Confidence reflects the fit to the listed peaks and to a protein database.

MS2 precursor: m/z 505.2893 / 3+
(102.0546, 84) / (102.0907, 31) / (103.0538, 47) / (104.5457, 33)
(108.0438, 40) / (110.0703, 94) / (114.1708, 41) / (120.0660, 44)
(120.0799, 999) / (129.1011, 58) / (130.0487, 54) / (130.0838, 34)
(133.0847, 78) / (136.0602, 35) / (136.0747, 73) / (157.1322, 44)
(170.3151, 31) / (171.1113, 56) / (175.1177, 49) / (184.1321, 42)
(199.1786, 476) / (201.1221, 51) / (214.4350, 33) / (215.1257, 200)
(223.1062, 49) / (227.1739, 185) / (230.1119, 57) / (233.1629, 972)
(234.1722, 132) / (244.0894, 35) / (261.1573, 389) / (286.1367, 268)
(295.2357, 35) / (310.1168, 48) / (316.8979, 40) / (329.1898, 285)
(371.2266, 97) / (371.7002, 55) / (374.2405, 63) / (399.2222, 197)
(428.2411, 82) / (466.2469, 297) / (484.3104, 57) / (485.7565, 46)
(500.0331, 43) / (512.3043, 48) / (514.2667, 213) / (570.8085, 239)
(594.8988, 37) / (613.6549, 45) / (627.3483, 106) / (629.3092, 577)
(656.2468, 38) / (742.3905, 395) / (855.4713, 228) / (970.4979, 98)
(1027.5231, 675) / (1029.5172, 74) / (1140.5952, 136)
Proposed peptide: FILLGDLLYHGPR (prob. 99%)
PTMs: none | Chemical formula: C73H112N18O17 | Precursor mass error: +0.5 ppm | Protein match: Phosphoesterase (yfcE, A0ABX6J6Z5) | Location: 31-43 | Species: Blautia producta
Ions assigned:
(102.0546, 84) [?] / (102.0907, 31) [?] / (103.0538, 47) [?] / (104.5457, 33) [?]
(108.0438, 40) [?] / (110.0703, 94) [immonium H] / (114.1708, 41) [?] / (120.0660, 44) [?]
(120.0799, 999) [immonium F] / (129.1011, 58) [?] / (130.0487, 54) [?] / (130.0838, 34) [?]
(133.0847, 78) [?] / (136.0602, 35) [?] / (136.0747, 73) [immonium Y] / (157.1322, 44) [?]
(170.3151, 31) [?] / (171.1113, 56) [int LG] / (175.1177, 49) [y1] / (184.1321, 42) [?]
(199.1786, 476) [int IL-28] / (201.1221, 51) [?] / (214.4350, 33) [?] / (215.1257, 200) [?]
(223.1062, 49) [?] / (227.1739, 185) [int IL] / (230.1119, 57) [?] / (233.1629, 972) [a2]
(234.1722, 132) [?] / (244.0894, 35) [?] / (261.1573, 389) [b2] / (286.1367, 268) [int LGD]
(295.2357, 35) [?] / (310.1168, 48) [?] / (316.8979, 40) [?] / (329.1898, 285) [y3]
(371.2266, 97) [?] / (371.7002, 55) [y6^2+] / (374.2405, 63) [b3] / (399.2222, 197) [int LLGD]
(428.2411, 82) [y7^2+] / (466.2469, 297) [y4] / (484.3104, 57) [?] / (485.7565, 46) [y8^2+]
(500.0331, 43) [?] / (512.3043, 48) [?] / (514.2667, 213) [y9^2+] / (570.8085, 239) [y10^2+]
(594.8988, 37) [?] / (613.6549, 45) [?] / (627.3483, 106) [y11^2+] / (629.3092, 577) [y5]
(656.2468, 38) [?] / (742.3905, 395) [y6] / (855.4713, 228) [y7] / (970.4979, 98) [y8]
(1027.5231, 675) [y9] / (1029.5172, 74) [?] / (1140.5952, 136) [y10]

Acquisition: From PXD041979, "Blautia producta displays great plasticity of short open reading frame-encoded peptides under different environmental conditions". The origin of the sample is Blautia producta ATCC 27340 = DSM 2950. Experimental condition: strain: DSM 2950; genome: CP039126; material: cells; time: exponential phase; medium: YCFA; extract: low-molecular-weight fraction, basic depletion (ACN/TEAB). The proteins underwent trypsin digestion. Dissociation method: HCD.